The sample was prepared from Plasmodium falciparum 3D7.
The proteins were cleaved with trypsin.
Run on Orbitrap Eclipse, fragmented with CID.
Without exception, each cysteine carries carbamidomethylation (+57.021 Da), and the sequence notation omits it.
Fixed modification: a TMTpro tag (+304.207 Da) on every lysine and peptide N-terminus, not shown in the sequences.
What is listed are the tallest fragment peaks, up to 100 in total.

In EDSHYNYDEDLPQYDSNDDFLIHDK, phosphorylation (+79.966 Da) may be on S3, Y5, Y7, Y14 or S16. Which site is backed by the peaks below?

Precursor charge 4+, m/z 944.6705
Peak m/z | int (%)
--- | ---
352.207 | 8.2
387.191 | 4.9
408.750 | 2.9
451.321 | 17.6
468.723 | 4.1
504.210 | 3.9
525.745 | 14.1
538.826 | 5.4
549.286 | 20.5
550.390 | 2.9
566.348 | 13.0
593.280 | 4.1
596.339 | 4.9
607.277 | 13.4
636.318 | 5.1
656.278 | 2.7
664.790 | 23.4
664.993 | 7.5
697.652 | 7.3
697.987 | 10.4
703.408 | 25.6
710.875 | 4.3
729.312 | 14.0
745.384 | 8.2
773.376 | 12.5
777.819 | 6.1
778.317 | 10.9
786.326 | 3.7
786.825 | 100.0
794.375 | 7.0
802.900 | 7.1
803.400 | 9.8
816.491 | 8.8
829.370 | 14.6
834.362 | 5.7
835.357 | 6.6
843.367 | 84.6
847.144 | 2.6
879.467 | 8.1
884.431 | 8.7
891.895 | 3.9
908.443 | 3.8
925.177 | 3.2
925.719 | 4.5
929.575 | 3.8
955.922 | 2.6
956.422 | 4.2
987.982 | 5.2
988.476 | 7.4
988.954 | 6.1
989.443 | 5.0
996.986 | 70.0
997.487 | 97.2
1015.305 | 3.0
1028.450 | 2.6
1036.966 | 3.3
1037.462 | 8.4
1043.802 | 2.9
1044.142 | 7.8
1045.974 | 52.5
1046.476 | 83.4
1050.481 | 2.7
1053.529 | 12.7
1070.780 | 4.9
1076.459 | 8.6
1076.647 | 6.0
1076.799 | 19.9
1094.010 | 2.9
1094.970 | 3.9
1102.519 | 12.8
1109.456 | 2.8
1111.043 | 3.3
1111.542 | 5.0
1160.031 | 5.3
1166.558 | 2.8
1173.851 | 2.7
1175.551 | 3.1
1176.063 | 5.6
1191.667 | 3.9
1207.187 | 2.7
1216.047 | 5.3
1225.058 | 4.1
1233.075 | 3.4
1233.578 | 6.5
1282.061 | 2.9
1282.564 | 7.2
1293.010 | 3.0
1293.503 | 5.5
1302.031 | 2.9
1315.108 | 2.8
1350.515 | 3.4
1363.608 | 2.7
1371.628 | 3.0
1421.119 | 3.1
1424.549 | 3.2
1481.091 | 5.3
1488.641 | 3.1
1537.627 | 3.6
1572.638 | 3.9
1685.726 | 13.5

The ion evidence from y10++ at 794.375 and b15++ at 1094.970 matches a modified S16 and not a modification on Y14. The fragment evidence, b10++ at 786.825, b11++ at 843.367 and y14++ at 1045.974, agrees with S16 but not with Y7. Compatible with b10++ at 786.825, b11++ at 843.367 and y14++ at 1045.974: S16. Not compatible: Y5. Localized to S16: EDSHYNYDEDLPQYDS[+79.9663]NDDFLIHDK.

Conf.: 99%
Peaks accounted for: 352.207 y3++; 387.191 b4++; 408.750 y4++; 451.321 y1; 468.723 b5++; 504.210 internal-PQYD; 525.745 b6++; 538.826 y6++; 549.286 b2; 566.348 y2; 596.339 y7++; 607.277 b7++; 636.318 b3; 656.278 b8-NH3++; 664.790 b8++; 697.652 y14+++; 697.987 y14+++ M+1; 703.408 y3; 710.875 y9++; 729.312 b9++; 745.384 y10-H3PO4++; 773.376 b4; 777.819 b10-H2O++; 778.317 b10-NH3++; 786.825 b10++; 794.375 y10++; 802.900 y11-H3PO4++; 803.400 y11-H3PO4++ M+1; 816.491 y4; 834.362 b11-H2O++; 843.367 b11++; 884.431 y12-H3PO4++; 891.895 b12++; 929.575 y5; 955.922 b13++; 956.422 b13++ M+1; 996.986 y14-H3PO4++; 997.487 y14-H3PO4++ M+1; 1028.450 b14-H2O++; 1036.966 y14-H2O++; 1037.462 b14++; 1045.974 y14++; 1046.476 y14++ M+1; 1050.481 b6; 1053.529 y15-H3PO4++; 1070.780 b23+++; 1076.459 y23+++; 1076.647 y6; 1076.799 y23+++ M+1; 1094.010 y15-NH3++; 1094.970 b15++; 1102.519 y15++; 1111.043 y16-H3PO4++; 1111.542 y16-H3PO4++ M+1; 1160.031 y16++; 1191.667 y7; 1216.047 y17-NH3++; 1233.075 y18-H3PO4++; 1233.578 y18-H3PO4++ M+1; 1282.061 y18++; 1282.564 y18++ M+1; 1293.010 b18++; 1293.503 b18++ M+1; 1350.515 b19++; 1363.608 y19++; 1371.628 y20-H3PO4++; 1572.638 b10; 1685.726 b11